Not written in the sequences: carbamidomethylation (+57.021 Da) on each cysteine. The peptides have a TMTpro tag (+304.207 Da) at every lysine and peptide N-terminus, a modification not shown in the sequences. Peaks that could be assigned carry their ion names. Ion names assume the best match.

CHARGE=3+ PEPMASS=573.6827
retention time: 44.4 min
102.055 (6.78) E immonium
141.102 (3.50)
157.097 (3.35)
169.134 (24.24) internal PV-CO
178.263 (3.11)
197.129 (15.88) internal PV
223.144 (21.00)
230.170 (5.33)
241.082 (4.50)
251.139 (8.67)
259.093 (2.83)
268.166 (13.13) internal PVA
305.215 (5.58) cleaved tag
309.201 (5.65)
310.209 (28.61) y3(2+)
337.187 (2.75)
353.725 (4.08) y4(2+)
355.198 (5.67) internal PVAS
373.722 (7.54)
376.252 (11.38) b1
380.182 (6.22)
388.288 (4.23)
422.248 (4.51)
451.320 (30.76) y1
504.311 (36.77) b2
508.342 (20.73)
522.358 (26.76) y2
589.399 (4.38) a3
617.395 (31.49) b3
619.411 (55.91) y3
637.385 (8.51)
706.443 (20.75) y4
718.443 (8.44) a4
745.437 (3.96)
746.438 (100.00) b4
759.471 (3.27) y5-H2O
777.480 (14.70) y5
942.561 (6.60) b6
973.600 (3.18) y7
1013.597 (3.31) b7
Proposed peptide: AQLEPVASPAK (0.99)
Modified residues: only the fixed ones
Calculated monoisotopic mass: 1718.0224 Da
Explained intensity: 80%
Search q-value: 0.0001
From protein: Plectin (Plec, Q9QXS1)
Precursor neutral mass: 1718.026 Da

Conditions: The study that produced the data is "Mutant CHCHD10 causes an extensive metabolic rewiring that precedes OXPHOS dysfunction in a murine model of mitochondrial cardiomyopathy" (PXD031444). The sample derives from Mus musculus. The sample: material: heart. Enzyme: trypsin. Spectra from Orbitrap Fusion Lumos, fragmentation method HCD.